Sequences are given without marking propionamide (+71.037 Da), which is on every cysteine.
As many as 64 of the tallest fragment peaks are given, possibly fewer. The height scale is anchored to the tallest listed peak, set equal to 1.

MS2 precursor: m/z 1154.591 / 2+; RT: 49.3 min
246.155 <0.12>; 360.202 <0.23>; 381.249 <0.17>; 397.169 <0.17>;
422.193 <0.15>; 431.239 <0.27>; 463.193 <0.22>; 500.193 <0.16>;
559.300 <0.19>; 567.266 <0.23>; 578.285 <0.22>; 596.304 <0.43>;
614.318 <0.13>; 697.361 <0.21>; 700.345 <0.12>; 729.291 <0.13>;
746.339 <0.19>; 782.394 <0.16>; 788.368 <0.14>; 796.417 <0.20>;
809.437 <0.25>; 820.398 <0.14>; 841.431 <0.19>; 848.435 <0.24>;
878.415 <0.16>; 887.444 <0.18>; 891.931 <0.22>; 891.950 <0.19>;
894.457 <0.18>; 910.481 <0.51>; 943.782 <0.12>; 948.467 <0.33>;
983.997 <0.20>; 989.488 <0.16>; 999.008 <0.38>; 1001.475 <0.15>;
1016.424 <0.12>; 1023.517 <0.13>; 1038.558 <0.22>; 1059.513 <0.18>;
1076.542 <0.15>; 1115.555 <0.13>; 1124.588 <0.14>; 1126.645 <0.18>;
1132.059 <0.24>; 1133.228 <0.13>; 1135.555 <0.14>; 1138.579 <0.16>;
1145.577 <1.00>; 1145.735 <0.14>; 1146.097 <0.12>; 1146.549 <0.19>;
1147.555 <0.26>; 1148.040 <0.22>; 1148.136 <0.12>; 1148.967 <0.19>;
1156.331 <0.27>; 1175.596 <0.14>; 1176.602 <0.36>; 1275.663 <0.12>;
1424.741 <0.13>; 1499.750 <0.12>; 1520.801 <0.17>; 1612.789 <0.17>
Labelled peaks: 246.155 [y2 +AR], 360.202 [y3 +N], 431.239 [y4 +A], 559.300 [y5 +Q], 809.437 [y7 +LH], 910.481 [y8 +T], 1038.558 [y9 +Q], 1175.596 [y10 +H], 1520.801 [y13 +VFV], 948.467 [y16^2+ +NSC], 614.318 [b6], 788.368 [b7 +C], 887.444 [b8 +V], 1499.750 [b13], 1612.789 [b14 +L], 989.488 [y17-NH3^2+], 596.304 [b6-H2O], 1115.555 [b10-H2O], 1023.517 [b18-NH3^2+], 1145.577 [p-H2O^2+], 1146.097 [p-NH3^2+]
Matches:
  EAIVNSCVFVHQTLHQANAR 99%
Modified residues: only the fixed ones
Theoretical neutral mass: 2307.1542 Da
Matched intensity: 39%
Cleavages seen: 13 of 19
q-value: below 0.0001
Species: Homo sapiens
Order not fixed by the main ion series: E1-V4, N5-S6, F9-V10, A19-R20

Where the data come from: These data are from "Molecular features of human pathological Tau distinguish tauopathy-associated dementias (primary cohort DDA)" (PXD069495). The sample under study is from Homo sapiens. The sample: material: cerebral cortex; clinical group: Alzheimer disease; extract: sarkosyl-insoluble fraction. Digest: trypsin. Instrument used: timsTOF Pro.